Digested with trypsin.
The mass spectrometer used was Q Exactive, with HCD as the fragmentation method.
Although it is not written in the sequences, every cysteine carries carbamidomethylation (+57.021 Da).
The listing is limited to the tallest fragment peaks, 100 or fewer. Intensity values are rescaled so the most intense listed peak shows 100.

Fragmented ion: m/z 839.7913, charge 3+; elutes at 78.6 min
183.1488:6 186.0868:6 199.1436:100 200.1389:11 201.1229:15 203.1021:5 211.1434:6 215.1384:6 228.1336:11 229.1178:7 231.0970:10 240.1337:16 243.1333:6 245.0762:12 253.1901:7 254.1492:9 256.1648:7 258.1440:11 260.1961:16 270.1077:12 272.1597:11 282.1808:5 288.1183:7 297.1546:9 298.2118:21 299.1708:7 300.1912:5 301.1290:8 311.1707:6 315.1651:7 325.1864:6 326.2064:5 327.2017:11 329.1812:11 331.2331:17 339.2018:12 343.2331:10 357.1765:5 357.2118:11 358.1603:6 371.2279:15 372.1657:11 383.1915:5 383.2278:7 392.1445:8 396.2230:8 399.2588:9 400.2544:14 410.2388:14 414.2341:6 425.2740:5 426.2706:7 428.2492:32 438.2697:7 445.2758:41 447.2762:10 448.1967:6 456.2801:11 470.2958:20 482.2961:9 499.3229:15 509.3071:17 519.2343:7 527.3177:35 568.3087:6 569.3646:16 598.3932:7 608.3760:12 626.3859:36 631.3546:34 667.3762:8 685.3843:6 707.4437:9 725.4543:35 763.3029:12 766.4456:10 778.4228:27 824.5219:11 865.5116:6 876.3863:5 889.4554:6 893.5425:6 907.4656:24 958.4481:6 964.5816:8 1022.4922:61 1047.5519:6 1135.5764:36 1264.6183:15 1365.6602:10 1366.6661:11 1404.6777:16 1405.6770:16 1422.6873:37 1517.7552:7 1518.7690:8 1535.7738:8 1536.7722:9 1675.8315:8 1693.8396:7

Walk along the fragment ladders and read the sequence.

For precursor m/z 839.7913 and charge 3+: neutral mass 2516.352 Da.

The y ions, taken from the C-terminus, build up from water plus a proton (19.018):
y2 260.1961: +241.1783 = a gap consistent with K + L/I
y3 331.2331: +71.0370 = A
y4 445.2758: +114.0427 = N
y5 631.3546: +186.0788 = W
y6 778.4228: +147.0682 = F
y7 907.4656: +129.0428 = E
y8 1022.4922: +115.0266 = D
y9 1135.5764: +113.0842 = L/I
y10 1264.6183: +129.0419 = E
y11 1365.6602: +101.0419 = T
y12 1422.6873: +57.0271 = G
y13 1535.7738: +113.0865 = L/I
y15 1693.8396: +158.0658 = a gap consistent with A + S, or G + T
Difference between MH+ and the last y ion: 823.52 = a gap that this step does not resolve

b fragments, read from the N-terminus, starting with one proton (1.007):
b2 199.1436: +198.1363 = possibly V + V
b3 298.2118: +99.0682 = V
b4 399.2588: +101.0470 = T
b5 456.2801: +57.0213 = G
b6 569.3646: +113.0845 = L/I
b7 626.3859: +57.0213 = G
b8 725.4543: +99.0684 = V
b9 824.5219: +99.0676 = V

Reading, N- to C-terminus: (198.1363 Da)VTGLGVV(158.0658 Da)LGTELDEFWNA(241.1783 Da) (unresolved stretches are given as masses). L stands for leucine or isoleucine, which have the same mass.

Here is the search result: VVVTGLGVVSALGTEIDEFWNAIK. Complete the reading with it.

The gap of 198.1363 is VV, calculated 198.137.
The gap of 158.0658 is SA, calculated 158.069.
The gap of 241.1783 is IK, calculated 241.179.
Total: 2516.353 Da calculated, 2516.352 Da from the precursor.

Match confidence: very strong, 99%
Interpreted peaks: 186.0868 = int. NA, 199.1436 = b2, 201.1229 = int. VT, 203.1021 = int. TE-CO, 215.1384 = int. EI-CO, 228.1336 = int. GLG, 229.1178 = int. ID, 231.0970 = int. TE, 240.1337 = int. VTG-H2O, 243.1333 = int. EI, 245.0762 = int. DE, 254.1492 = int. TGL-H2O, 256.1648 = int. GVV, 258.1440 = int. VTG, 260.1961 = y2, 270.1077 = int. GTE-H2O, 272.1597 = int. TGL, 282.1808 = int. VVT-H2O, 288.1183 = int. GTE, 298.2118 = b3, 299.1708 = int. NAI, 300.1912 = int. VVT, 301.1290 = int. WN, 327.2017 = int. GLGV, 329.1812 = int. TGLG, 331.2331 = y3, 357.2118 = int. VVTG, 358.1603 = int. EID, 371.2279 = int. VTGL, 372.1657 = int. WNA, 392.1445 = int. DEF, 399.2588 = b4, 428.2492 = y4-NH3, 438.2697 = b5-H2O, 445.2758 = y4, 448.1967 = int. FWN, 456.2801 = b5, 519.2343 = int. FWNA, 569.3646 = b6, 598.3932 = a7, 608.3760 = b7-H2O, 626.3859 = b7, 631.3546 = y5, 707.4437 = b8-H2O, 725.4543 = b8, 778.4228 = y6, 824.5219 = b9, 889.4554 = y7-H2O, 893.5425 = b10-H2O, 907.4656 = y7, 964.5816 = b11-H2O, 1022.4922 = y8, 1135.5764 = y9, 1264.6183 = y10, 1365.6602 = y11, 1366.6661 = y11 isotope, 1404.6777 = y12-H2O, 1405.6770 = y12-H2O isotope, 1422.6873 = y12, 1517.7552 = y13-H2O, 1518.7690 = y13-H2O isotope, 1535.7738 = y13, 1536.7722 = y13 isotope, 1675.8315 = y15-H2O, 1693.8396 = y15